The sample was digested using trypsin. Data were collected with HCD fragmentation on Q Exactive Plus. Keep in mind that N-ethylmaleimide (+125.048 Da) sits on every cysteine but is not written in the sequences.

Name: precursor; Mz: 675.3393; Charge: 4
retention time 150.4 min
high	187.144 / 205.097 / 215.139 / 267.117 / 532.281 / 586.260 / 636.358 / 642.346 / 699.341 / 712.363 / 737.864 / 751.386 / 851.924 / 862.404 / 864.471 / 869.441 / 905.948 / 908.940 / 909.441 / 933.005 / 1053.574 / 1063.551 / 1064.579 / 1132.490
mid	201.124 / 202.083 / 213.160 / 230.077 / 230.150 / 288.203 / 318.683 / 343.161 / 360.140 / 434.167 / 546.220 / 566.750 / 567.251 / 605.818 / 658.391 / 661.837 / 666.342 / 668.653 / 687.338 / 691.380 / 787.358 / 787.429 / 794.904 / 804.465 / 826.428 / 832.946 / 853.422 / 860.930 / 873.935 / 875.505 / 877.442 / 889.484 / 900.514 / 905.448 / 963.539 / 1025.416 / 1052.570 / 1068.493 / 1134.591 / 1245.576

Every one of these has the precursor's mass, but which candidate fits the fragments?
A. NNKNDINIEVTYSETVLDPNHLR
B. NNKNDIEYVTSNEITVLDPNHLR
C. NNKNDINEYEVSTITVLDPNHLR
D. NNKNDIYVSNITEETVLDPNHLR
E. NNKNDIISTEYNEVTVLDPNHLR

D

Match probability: 99%
Explained peaks:
mz,ion
636.36,y5
712.36,y12++
909.44,b16-NH3++
864.47,y7
699.34,b6
869.44,y15++
862.40,b7
751.39,y6
1064.58,y9
908.94,b16-H2O++
586.26,b5
963.54,y8
288.20,y2
343.16,internal-NDI
661.84,y11++
318.68,y5++
860.93,y15-NH3++
360.14,internal-TEE